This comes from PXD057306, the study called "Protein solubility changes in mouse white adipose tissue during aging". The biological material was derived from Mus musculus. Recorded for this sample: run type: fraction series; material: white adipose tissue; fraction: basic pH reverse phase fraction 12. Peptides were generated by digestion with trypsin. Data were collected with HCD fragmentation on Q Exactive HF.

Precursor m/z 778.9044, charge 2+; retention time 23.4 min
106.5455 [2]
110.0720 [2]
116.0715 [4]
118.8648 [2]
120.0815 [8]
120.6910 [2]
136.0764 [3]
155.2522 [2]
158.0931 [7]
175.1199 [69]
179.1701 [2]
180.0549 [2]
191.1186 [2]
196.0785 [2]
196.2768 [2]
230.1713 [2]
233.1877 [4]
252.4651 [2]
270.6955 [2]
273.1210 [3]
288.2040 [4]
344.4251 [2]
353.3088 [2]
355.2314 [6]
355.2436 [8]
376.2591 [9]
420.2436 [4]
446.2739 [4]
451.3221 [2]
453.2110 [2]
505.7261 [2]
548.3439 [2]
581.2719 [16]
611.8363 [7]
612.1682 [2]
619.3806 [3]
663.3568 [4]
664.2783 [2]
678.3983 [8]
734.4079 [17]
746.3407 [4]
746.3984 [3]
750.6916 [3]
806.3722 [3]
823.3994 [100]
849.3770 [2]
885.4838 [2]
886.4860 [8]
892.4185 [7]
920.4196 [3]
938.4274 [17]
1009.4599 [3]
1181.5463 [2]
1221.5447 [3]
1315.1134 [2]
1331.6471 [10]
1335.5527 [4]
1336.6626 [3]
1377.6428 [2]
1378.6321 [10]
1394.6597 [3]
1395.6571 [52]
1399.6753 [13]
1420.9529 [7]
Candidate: [TMTpro]-AATADLEQYDR
Reliability: 99%
PTMs: a TMTpro tag on the N-terminus
Elemental formula: C60[13C]7H106N16[15N]2O24
Calculated monoisotopic mass: 1555.7803 Da
Precursor mass error: +9.0 ppm
Organism: Mus musculus
Ion assignments:
136.0764	immonium Y
158.0931	y1-NH3+
175.1199	y1+
273.1210	y2-NH3+
376.2591	b1+
453.2110	y3+
548.3439	b3+
581.2719	y4+
619.3806	b4+
734.4079	b5+
806.3722	y6-NH3+
823.3994	y6+
920.4196	y7-H2O+
938.4274	y7+
1009.4599	y8+
1181.5463	y10+